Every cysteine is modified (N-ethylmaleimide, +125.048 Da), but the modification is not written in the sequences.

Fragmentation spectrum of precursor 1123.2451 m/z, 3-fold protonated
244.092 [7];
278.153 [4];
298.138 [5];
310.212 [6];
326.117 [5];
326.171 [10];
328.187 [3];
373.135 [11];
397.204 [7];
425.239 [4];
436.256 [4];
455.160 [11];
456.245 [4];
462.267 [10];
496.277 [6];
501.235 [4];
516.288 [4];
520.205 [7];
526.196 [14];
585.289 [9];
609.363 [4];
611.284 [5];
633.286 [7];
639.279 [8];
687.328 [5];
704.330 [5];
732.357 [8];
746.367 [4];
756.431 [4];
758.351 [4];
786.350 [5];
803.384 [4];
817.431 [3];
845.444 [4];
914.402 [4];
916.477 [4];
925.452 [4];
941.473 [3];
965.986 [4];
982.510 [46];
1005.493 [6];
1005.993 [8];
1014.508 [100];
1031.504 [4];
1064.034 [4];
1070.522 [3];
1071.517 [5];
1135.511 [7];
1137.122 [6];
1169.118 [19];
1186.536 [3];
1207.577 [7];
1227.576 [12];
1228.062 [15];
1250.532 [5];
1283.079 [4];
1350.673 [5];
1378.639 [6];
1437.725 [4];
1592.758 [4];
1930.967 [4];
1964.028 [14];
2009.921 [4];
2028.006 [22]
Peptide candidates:
* LVDQEFLADPLVPPQLTIKDFYM[Oxidation]TDSISR [99%]
PTMs: oxidation on M23
Elemental formula: C153H239N35O48S
Calculated mass: 3366.7057 Da
Precursor mass error: +2.3 ppm
Intensity explained: 63%
Source protein: NADH-ubiquinone oxidoreductase 75 kDa subunit, mitochondrial (Ndufs1, Q66HF1)
Location: 674-702
Protein's organism: Rattus norvegicus
Measured neutral mass: 3366.713 Da
Peaks accounted for: 1014.51 [y17++] | 982.51 [y17-CH4SO++] | 2028.01 [y17] | 1169.12 [y20++] | 373.14 [int. DQE] | 462.27 [y4] | 326.17 [int. DPL] | 585.29 [b5] | 1005.99 [y17-NH3++] | 732.36 [b6] | 1135.51 [y9] | 520.21 [int. DQEF] | 244.09 [int. DQ] | 1378.64 [y11] | 310.21 [int. PLV] | 1005.49 [y17-H2O++] | 1071.52 [y9-CH4SO] | 1250.53 [y10] | 436.26 [int. PPQL] | 965.99 [y16++] | 1592.76 [y13] | 1031.50 [b9] | 1930.97 [y16] | 425.24 [int. DPLV] | 1064.03 [y18++] | 845.44 [b7] | 746.37 [y12++] | 456.25 [b4] | 916.48 [b8] | 328.19 [b3] | 1186.54 [y10-CH4SO]

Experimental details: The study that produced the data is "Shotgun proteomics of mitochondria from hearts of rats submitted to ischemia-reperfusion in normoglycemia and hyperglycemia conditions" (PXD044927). The sample is from Rattus norvegicus. The peptides result from digestion with trypsin. Recorded on Q Exactive HF.